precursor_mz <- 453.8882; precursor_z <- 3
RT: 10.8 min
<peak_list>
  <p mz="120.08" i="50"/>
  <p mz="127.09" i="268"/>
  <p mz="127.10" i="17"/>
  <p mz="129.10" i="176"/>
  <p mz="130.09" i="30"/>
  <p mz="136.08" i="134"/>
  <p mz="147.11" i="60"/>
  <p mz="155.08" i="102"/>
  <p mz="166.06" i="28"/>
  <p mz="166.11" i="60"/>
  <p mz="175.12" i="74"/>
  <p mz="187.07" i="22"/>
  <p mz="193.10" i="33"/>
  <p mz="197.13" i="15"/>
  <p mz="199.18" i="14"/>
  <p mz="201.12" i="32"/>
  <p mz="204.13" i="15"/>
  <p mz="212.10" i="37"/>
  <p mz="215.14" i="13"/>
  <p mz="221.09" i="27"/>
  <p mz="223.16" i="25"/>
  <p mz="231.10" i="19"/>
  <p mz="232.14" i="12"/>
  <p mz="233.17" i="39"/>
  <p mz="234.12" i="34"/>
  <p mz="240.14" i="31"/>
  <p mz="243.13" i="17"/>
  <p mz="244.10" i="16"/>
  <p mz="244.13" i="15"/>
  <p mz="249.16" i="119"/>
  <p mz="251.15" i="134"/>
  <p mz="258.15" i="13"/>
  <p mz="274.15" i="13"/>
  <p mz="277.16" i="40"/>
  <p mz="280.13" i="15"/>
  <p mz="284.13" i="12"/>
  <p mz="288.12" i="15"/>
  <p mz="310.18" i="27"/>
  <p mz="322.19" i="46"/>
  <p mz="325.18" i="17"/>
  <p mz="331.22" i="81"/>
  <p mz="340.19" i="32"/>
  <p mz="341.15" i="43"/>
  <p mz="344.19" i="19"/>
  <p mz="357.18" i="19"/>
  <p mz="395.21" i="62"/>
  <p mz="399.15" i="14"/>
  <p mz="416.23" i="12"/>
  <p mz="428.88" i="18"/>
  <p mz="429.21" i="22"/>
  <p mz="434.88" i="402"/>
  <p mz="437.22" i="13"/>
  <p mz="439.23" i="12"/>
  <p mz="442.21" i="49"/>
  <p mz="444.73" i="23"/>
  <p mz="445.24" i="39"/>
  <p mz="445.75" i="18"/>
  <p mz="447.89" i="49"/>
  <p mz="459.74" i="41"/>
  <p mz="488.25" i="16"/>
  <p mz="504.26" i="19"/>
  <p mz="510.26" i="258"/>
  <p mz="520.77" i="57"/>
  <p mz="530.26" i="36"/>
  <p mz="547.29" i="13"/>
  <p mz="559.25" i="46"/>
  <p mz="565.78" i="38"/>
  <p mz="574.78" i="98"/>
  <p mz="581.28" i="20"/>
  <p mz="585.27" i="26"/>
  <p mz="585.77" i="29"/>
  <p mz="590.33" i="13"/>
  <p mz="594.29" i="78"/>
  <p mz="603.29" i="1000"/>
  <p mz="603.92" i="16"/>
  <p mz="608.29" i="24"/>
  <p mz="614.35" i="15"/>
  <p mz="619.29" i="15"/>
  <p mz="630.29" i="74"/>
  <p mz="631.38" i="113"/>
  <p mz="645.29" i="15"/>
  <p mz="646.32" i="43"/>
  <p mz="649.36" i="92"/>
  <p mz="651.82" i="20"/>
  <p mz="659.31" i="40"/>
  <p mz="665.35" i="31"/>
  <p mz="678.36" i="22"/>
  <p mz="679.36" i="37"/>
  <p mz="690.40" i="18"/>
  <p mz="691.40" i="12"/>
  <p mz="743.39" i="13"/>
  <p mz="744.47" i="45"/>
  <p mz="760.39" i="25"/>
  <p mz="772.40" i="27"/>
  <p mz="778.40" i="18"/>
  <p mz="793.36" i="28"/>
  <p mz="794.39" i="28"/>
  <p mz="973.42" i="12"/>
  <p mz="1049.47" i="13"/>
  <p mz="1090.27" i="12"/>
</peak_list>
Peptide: GPGETEIETDRR
ID confidence: 99%
PTMs: none | Elemental formula: C54H90N18O23 | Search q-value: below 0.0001 | Precursor neutral mass: 1358.643 Da | Order not fixed by the main ion series: I7-E8, T9-D10
Peak labels:
y10++	603.29
y11+++	434.88
a2	127.09
y8++	510.26
b2	155.08
y9++	574.78
y2	331.22
y10-H2O++	594.29
y1	175.12
y6++	395.21
y2++	166.11
p-H2O+++	447.89
y7++	459.74
y5-NH3	659.31
y9-H2O++	565.78
b3	212.10
y4-NH3	530.26
y6-NH3	772.40
int GE	187.07
y11++	651.82
int ET	231.10
int EI	243.13
int GET	288.12
y4++	274.15
int EI-CO	215.14
y4	547.29

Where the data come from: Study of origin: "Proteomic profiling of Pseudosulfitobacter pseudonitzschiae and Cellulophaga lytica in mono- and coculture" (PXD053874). Species listed for the study: Cellulophaga lytica and Pseudosulfitobacter pseudonitzschiae. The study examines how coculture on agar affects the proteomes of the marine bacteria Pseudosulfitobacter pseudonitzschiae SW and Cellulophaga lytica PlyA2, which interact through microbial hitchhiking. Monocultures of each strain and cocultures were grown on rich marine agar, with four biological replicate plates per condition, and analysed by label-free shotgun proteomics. Experimental condition: material: cells from agar colonies; medium: RMAR agar (1.2% agar). Digest: trypsin. Spectra from Orbitrap Exploris 480, fragmentation method HCD.